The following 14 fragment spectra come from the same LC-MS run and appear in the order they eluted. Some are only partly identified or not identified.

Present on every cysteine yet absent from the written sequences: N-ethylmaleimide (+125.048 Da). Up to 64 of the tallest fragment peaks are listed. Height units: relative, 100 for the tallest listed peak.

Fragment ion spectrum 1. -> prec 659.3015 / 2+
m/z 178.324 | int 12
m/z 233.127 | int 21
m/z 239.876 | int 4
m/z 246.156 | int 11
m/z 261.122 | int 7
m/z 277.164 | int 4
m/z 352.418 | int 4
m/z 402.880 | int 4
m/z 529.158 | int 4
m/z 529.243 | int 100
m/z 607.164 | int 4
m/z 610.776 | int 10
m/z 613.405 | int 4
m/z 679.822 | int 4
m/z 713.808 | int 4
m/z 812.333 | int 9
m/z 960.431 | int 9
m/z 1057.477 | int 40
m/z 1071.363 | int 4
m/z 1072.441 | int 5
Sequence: PYPGGGQYHDAR
Reliability: 85%
Modified residues: none
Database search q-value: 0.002
Observed mass: 1316.588 Da
Peak assignments: 246.156 y_2 | 960.431 y_9 | 1057.477 y_10 | 610.776 y_11^2 | 261.122 b_2 | 529.243 b_6 | 1072.441 b_10 | 233.127 a_2

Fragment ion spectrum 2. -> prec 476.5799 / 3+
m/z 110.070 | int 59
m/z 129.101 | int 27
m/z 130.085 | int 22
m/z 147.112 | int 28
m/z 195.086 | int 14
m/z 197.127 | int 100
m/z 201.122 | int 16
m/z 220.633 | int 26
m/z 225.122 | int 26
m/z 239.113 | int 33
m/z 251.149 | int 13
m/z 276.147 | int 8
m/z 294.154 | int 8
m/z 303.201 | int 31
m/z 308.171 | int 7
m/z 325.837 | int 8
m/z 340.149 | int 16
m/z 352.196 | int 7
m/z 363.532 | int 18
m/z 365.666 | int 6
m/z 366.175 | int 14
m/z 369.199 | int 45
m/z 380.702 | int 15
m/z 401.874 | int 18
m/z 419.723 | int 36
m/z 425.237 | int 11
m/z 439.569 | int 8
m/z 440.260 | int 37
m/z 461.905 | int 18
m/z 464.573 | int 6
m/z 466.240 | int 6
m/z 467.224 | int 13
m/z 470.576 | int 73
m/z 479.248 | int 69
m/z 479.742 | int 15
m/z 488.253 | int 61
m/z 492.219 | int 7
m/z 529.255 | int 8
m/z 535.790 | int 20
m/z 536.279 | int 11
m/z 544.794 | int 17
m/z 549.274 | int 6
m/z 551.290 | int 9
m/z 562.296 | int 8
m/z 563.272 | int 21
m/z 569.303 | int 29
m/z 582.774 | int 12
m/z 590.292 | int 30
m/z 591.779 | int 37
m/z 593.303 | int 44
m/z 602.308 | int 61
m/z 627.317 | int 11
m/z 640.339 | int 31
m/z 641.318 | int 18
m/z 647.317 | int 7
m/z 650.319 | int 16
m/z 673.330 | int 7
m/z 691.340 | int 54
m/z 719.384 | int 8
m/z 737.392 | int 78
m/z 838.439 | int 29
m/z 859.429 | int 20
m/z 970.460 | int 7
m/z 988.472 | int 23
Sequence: (pyro)-ELDIHTPAEHGVK
Reliability: 75%
Observed mass: 1426.718 Da
Peak assignments: 147.112 y_1 | 303.201 y_3 | 440.260 y_4 | 220.633 y_4^2 | 569.303 y_5 | 640.339 y_6 | 737.392 y_7 | 369.199 y_7^2 | 838.439 y_8 | 419.723 y_8^2 | 488.253 y_9^2 | 544.794 y_10^2 | 363.532 y_10^3 | 602.308 y_11^2 | 401.874 y_11^3 | 439.569 y_12^3 | 225.122 b_2 | 340.149 b_3 | 590.292 b_5 | 691.340 b_6 | 859.429 b_8 | 988.472 b_9 | 563.272 b_10^2 | 591.779 b_11^2 | 641.318 b_12^2 | 129.101 y_1-18 | 130.085 y_1-17 | 551.290 y_5-18 | 276.147 y_5-18^2 | 719.384 y_7-18 | 479.248 y_9-18^2 | 479.742 y_9-17^2 | 535.790 y_10-18^2 | 536.279 y_10-17^2 | 593.303 y_11-18^2 | 673.330 b_6-18 | 970.460 b_9-18 | 582.774 b_11-18^2 | 197.127 a_2 | 562.296 a_5 | 470.576 parent-18^3 | 195.086 int HG | 239.113 int HT | 251.149 int IH | 294.154 int HGV | 352.196 int IHT | 366.175 int DIH | 467.224 int DIHT | 492.219 int PAEHG | 110.070 H immonium

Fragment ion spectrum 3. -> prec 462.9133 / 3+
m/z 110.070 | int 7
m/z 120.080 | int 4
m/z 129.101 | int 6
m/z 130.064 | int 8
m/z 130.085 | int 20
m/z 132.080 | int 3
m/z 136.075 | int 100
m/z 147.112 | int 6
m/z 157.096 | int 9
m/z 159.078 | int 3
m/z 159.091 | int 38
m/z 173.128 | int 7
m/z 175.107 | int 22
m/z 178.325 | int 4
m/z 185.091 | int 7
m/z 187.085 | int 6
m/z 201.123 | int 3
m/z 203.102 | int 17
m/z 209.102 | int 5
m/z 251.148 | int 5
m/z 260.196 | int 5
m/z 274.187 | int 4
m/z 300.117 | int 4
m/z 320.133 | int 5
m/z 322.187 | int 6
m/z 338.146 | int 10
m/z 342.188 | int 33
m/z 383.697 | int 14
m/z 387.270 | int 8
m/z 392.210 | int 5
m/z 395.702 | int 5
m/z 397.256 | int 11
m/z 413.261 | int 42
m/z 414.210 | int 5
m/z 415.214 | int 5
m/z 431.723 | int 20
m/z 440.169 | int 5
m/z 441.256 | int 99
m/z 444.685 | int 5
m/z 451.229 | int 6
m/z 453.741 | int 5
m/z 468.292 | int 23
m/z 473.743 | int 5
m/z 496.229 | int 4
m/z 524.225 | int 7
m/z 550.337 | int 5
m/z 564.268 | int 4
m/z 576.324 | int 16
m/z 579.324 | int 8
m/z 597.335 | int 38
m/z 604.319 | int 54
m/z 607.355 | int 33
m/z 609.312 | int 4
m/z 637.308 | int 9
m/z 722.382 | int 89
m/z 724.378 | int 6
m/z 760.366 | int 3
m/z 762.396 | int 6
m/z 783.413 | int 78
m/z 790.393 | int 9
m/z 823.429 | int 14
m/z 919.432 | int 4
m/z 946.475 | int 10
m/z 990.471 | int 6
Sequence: RANVYWEAHLK
Reliability: 99%
Modified residues: none
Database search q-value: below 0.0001
Observed mass: 1385.718 Da
Peak assignments: 147.112 y_1 | 260.196 y_2 | 397.256 y_3 | 468.292 y_4 | 597.335 y_5 | 783.413 y_6 | 392.210 y_6^2 | 946.475 y_7 | 473.743 y_7^2 | 342.188 b_3 | 441.256 b_4 | 604.319 b_5 | 790.393 b_6 | 395.702 b_6^2 | 919.432 b_7 | 990.471 b_8 | 564.268 b_9^2 | 129.101 y_1-18 | 130.085 y_1-17 | 579.324 y_5-18 | 383.697 y_6-17^2 | 413.261 a_4 | 576.324 a_5 | 209.102 int AH | 251.148 int HL | 320.133 int EAH-18 | 322.187 int AHL | 338.146 int EAH | 451.229 int EAHL | 524.225 int WEAH | 110.070 H immonium | 136.075 Y immonium | 159.091 W immonium

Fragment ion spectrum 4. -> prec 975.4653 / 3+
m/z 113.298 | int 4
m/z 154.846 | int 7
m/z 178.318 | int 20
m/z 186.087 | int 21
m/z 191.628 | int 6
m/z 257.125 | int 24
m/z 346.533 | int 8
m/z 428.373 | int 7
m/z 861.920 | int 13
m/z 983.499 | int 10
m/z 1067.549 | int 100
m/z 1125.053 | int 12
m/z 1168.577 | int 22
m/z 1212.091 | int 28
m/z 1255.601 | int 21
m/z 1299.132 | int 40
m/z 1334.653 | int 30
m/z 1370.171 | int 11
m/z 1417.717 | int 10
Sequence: NAAASSSSDPNSLSFAPVTHHNASGLTQR
Reliability: 90%
Modified residues: none
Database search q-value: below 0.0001
Observed mass: 2923.374 Da
Peak assignments: 983.499 y_9 | 1417.717 y_13 | 1067.549 y_20^2 | 1125.053 y_21^2 | 1168.577 y_22^2 | 1212.091 y_23^2 | 1255.601 y_24^2 | 1299.132 y_25^2 | 1334.653 y_26^2 | 1370.171 y_27^2 | 186.087 b_2 | 257.125 b_3

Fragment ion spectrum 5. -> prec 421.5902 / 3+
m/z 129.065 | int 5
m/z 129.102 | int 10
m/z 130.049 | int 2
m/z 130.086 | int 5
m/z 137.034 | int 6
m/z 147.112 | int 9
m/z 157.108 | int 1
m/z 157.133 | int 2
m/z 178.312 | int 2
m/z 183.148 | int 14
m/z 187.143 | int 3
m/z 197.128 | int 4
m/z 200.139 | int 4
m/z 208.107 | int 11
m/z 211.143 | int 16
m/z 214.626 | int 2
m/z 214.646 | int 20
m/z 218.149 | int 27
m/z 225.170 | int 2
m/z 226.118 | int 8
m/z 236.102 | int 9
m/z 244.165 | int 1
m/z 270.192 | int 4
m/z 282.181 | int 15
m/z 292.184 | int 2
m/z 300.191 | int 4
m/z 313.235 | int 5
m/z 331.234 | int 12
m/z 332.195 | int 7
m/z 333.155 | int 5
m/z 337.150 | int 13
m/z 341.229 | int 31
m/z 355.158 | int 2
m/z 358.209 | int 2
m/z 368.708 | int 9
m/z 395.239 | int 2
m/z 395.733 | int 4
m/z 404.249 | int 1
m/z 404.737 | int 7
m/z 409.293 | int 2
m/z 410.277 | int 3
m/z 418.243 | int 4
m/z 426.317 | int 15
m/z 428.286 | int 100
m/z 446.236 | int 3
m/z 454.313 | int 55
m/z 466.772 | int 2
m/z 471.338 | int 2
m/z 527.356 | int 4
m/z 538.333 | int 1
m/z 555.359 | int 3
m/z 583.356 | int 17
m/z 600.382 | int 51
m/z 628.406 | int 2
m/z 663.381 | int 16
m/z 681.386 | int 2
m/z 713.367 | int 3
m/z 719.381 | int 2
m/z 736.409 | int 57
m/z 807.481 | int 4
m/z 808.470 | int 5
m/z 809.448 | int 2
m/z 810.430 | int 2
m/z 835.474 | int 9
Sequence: unidentified
Observed mass: 1261.749 Da

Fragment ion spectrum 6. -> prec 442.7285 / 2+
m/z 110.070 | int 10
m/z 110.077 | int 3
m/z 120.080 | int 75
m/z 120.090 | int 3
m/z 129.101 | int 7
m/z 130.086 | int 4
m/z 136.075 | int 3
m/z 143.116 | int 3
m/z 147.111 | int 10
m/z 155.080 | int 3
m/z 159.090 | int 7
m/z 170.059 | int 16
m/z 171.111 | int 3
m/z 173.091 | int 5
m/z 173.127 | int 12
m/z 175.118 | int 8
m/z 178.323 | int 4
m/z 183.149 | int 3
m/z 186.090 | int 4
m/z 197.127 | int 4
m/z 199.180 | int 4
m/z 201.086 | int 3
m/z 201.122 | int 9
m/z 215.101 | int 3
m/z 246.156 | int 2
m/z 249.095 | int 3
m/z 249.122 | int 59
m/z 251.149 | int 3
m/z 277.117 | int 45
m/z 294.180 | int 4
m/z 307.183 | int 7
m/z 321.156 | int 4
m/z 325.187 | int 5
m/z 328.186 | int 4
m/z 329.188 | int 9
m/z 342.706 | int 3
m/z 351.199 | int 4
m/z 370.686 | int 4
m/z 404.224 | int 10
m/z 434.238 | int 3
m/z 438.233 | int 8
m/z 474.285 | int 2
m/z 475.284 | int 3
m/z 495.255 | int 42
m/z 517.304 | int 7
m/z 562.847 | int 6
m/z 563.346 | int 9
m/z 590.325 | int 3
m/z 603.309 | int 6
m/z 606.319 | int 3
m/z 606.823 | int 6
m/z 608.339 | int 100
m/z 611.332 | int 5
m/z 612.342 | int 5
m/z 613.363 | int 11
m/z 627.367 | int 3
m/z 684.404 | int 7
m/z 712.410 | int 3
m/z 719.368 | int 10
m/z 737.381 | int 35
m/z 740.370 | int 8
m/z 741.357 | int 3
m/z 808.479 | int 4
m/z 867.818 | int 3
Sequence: FEIGSGFK
Reliability: 99%
Modified residues: none
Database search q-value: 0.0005
Observed mass: 883.442 Da
Peak assignments: 147.111 y_1 | 294.180 y_2 | 351.199 y_3 | 438.233 y_4 | 495.255 y_5 | 608.339 y_6 | 737.381 y_7 | 277.117 b_2 | 129.101 y_1-18 | 130.086 y_1-17 | 590.325 y_6-18 | 719.368 y_7-18 | 249.122 a_2 | 143.116 int IG-28 | 171.111 int IG | 120.080 F immonium

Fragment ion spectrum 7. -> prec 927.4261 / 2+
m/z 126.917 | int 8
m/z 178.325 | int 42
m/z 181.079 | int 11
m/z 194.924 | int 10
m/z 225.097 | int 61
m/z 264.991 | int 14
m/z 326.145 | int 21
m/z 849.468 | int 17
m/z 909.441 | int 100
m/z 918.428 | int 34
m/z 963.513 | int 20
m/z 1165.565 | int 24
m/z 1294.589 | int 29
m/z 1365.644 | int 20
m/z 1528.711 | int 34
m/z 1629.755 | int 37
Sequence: SHTYAESDNPFIVMSR
Reliability: 90%
Modified residues: none
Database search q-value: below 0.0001
Observed mass: 1852.838 Da
Peak assignments: 849.468 y_7 | 963.513 y_8 | 1165.565 y_10 | 1294.589 y_11 | 1365.644 y_12 | 1528.711 y_13 | 1629.755 y_14 | 225.097 b_2 | 326.145 b_3 | 918.428 parent-18^2

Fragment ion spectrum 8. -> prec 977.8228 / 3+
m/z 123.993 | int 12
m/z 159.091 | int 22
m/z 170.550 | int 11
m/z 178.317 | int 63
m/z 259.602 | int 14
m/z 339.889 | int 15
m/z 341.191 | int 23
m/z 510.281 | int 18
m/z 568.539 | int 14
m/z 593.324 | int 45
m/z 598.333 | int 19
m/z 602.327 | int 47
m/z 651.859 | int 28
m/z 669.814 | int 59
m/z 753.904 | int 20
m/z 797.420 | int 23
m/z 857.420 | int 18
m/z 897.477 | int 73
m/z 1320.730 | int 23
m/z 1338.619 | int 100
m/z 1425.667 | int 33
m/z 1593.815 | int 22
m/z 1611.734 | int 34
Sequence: PSRPALSPVNTTVWSPNDDPTTPTGAPR
Reliability: 90%
Modified residues: none
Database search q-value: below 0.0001
Observed mass: 2930.447 Da
Peak assignments: 598.333 y_6 | 897.477 y_9 | 1338.619 y_13 | 669.814 y_13^2 | 1425.667 y_14 | 1611.734 y_15 | 341.191 b_3 | 510.281 b_10^2 | 1320.730 b_13 | 753.904 b_14^2 | 1593.815 b_15 | 797.420 b_15^2 | 602.327 b_12-18^2 | 651.859 b_13-18^2 | 159.091 W immonium

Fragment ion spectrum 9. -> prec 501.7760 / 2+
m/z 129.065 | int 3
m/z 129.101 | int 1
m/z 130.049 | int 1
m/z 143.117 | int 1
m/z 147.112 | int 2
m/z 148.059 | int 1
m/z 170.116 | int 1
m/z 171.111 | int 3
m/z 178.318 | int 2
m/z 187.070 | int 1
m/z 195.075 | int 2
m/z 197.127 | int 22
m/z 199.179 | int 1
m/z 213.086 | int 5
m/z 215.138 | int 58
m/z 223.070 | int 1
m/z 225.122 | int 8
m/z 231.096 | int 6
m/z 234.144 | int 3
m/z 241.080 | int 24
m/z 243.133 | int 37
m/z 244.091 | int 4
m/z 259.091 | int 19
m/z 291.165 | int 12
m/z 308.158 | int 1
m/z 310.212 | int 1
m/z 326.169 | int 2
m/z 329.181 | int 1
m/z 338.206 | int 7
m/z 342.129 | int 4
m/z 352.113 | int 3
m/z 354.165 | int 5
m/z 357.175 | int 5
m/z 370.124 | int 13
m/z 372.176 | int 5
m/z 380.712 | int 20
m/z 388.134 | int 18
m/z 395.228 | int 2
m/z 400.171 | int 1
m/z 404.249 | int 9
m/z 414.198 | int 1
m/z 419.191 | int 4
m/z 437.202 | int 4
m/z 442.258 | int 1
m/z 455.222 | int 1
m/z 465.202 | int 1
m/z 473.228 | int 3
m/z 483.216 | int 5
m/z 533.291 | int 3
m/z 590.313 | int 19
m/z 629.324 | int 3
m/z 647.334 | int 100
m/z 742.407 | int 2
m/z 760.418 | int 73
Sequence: EILGGELGSK
Reliability: 99%
Modified residues: none
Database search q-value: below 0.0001
Observed mass: 1001.537 Da
Peak assignments: 147.112 y_1 | 234.144 y_2 | 291.165 y_3 | 404.249 y_4 | 533.291 y_5 | 590.313 y_6 | 647.334 y_7 | 760.418 y_8 | 380.712 y_8^2 | 243.133 b_2 | 129.101 y_1-18 | 629.324 y_7-18 | 742.407 y_8-18 | 225.122 b_2-18 | 338.206 b_3-18 | 395.228 b_4-18 | 215.138 a_2 | 143.117 int LG-28 | 171.111 int LG | 187.070 int GE | 244.091 int GGE | 357.175 int LGGE

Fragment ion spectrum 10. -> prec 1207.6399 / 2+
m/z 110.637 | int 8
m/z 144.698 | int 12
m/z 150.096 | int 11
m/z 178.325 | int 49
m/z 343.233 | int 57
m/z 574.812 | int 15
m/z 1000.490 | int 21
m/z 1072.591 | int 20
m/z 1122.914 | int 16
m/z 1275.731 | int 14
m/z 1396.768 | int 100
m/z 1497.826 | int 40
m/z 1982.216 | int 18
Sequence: SAAILDSSTATPVQGGSTGSLAVPVK
Reliability: 60%
Observed mass: 2413.265 Da
Peak assignments: 343.233 y_3 | 1072.591 y_12 | 1396.768 y_15 | 1497.826 y_16 | 1000.490 b_11-18

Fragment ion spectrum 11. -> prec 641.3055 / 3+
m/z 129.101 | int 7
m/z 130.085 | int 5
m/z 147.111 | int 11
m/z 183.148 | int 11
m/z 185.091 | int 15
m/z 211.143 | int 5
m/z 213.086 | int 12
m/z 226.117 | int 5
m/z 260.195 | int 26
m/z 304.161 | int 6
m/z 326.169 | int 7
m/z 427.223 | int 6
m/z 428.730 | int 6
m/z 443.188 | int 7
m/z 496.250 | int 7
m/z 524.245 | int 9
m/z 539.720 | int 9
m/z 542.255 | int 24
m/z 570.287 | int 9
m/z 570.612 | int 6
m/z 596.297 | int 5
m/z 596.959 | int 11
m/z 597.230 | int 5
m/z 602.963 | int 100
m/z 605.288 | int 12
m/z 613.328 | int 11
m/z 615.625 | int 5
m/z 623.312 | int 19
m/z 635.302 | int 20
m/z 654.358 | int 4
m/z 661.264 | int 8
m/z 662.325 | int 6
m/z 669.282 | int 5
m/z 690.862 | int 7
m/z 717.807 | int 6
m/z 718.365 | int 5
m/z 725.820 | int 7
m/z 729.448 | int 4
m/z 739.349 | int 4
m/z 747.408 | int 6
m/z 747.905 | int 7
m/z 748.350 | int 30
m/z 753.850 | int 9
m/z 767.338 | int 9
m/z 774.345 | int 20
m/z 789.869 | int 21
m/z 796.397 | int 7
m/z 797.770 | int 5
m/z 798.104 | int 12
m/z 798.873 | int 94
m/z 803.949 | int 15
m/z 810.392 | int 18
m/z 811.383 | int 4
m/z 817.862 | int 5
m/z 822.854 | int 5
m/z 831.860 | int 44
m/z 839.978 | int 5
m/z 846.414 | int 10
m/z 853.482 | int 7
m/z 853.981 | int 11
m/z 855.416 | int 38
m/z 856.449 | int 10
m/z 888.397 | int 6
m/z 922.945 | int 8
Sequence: DPITGDQLAEDQLVEIK, carrying a calcium ion in place of two protons (+37.947 Da) at an undetermined site
Reliability: 40%
Observed mass: 1920.895 Da
Peak assignments: 147.111 y_1 | 260.195 y_2 | 729.448 y_6 | 748.350 y_13^2 | 798.873 y_14^2 | 855.416 y_15^2 | 570.612 y_15^3 | 602.963 y_16^3 | 213.086 b_2 | 326.169 b_3 | 427.223 b_4 | 129.101 y_1-18 | 130.085 y_1-17 | 739.349 y_13-18^2 | 789.869 y_14-18^2 | 846.414 y_15-18^2 | 185.091 a_2 | 635.302 parent-18^3

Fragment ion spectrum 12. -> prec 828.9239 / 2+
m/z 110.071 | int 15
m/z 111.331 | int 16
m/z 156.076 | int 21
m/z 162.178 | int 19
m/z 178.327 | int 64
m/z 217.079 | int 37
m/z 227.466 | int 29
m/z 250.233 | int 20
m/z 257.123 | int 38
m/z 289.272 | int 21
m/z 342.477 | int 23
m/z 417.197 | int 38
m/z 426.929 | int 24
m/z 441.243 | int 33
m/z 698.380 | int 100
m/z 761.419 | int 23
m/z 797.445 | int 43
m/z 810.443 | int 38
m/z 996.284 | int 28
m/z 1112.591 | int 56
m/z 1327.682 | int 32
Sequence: TDLSQSDLVGSLAITH
Reliability: 99%
Modified residues: none
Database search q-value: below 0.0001
Observed mass: 1655.833 Da
Peak assignments: 156.076 y_1 | 257.123 y_2 | 441.243 y_4 | 698.380 y_7 | 797.445 y_8 | 1112.591 y_11 | 1327.682 y_13 | 217.079 b_2 | 417.197 b_4 | 110.071 H immonium

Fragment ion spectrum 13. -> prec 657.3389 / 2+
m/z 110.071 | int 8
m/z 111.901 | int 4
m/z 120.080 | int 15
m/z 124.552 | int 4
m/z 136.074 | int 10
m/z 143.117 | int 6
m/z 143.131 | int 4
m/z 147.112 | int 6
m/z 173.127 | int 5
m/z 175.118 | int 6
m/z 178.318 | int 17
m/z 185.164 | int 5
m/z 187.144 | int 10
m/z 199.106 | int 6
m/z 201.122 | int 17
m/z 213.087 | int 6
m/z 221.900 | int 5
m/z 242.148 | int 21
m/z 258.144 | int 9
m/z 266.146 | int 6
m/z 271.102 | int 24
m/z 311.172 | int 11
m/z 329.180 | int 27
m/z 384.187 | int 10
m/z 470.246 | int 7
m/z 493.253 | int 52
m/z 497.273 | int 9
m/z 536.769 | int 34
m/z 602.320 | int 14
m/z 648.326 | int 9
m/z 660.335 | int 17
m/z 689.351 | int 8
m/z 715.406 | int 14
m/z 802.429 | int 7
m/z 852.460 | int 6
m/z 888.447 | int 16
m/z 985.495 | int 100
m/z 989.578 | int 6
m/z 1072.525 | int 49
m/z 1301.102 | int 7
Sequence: AGISPDLYLIHD
Reliability: 99%
Modified residues: none
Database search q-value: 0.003
Observed mass: 1312.663 Da
Peak assignments: 271.102 y_2 | 384.187 y_3 | 497.273 y_4 | 660.335 y_5 | 888.447 y_7 | 985.495 y_8 | 493.253 y_8^2 | 1072.525 y_9 | 536.769 y_9^2 | 242.148 b_3 | 329.180 b_4 | 311.172 b_4-18 | 648.326 parent-18^2 | 173.127 int IS-28 | 201.122 int IS | 213.087 int PD | 258.144 int GIS | 602.320 int PDLYL | 715.406 int PDLYLI | 110.071 H immonium | 136.074 Y immonium

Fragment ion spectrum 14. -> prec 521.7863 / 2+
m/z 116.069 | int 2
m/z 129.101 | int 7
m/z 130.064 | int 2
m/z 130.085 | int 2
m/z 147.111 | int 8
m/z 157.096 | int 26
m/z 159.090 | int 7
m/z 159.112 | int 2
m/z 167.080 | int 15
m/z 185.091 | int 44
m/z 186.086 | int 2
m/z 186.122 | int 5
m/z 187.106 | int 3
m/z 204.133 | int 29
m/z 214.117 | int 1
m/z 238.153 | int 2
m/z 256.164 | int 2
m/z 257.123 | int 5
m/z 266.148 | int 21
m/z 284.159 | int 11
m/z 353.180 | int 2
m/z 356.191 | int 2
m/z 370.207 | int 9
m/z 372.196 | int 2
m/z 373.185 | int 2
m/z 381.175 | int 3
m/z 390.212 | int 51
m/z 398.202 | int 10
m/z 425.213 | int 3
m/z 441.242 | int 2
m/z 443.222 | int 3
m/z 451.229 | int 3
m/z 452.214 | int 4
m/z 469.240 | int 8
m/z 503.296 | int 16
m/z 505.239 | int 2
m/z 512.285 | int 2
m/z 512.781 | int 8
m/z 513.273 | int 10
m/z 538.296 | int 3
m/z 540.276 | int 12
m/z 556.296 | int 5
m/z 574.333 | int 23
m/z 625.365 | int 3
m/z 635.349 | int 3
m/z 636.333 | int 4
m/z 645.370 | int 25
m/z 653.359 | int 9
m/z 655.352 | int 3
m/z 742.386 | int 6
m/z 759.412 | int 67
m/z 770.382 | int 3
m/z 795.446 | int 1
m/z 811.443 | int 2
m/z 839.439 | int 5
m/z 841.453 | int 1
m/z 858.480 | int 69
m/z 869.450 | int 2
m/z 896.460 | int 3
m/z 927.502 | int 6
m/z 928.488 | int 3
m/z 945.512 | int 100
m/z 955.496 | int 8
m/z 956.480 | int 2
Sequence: PSVNAAIWGK
Reliability: 99%
Modified residues: none
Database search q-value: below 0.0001
Observed mass: 1041.558 Da
Peak assignments: 147.111 y_1 | 204.133 y_2 | 390.212 y_3 | 503.296 y_4 | 574.333 y_5 | 645.370 y_6 | 759.412 y_7 | 858.480 y_8 | 945.512 y_9 | 185.091 b_2 | 284.159 b_3 | 398.202 b_4 | 469.240 b_5 | 540.276 b_6 | 653.359 b_7 | 839.439 b_8 | 896.460 b_9 | 129.101 y_1-18 | 130.085 y_1-17 | 186.122 y_2-18 | 187.106 y_2-17 | 373.185 y_3-17 | 742.386 y_7-17 | 841.453 y_8-17 | 927.502 y_9-18 | 928.488 y_9-17 | 167.080 b_2-18 | 266.148 b_3-18 | 381.175 b_4-17 | 451.229 b_5-18 | 452.214 b_5-17 | 635.349 b_7-18 | 636.333 b_7-17 | 157.096 a_2 | 256.164 a_3 | 370.207 a_4 | 441.242 a_5 | 512.285 a_6 | 625.365 a_7 | 811.443 a_8 | 512.781 parent-18^2 | 513.273 parent-17^2 | 186.086 int NA | 214.117 int VN | 257.123 int NAA | 356.191 int VNAA | 159.090 W immonium

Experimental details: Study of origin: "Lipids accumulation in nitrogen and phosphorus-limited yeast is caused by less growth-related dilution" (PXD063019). The study covers Yarrowia lipolytica and Rhodotorula toruloides. Cryomilled cells lysed in SDS, reduced, NEM-alkylated, methanol-chloroform precipitated, UPS2 spiked, LysC/trypsin digested, medium-pH reverse-phase fractionated into 24 fractions; label-free DDA on nLC-1200 with Orbitrap Fusion Lumos, 90-min gradient. Conditions of this sample: strain: IFO0880; material: cells; method: label-free data-dependent acquisition, Orbitrap Fusion Lumos. The peptides come from proteins digested with trypsin. Peptide fragmentation: HCD.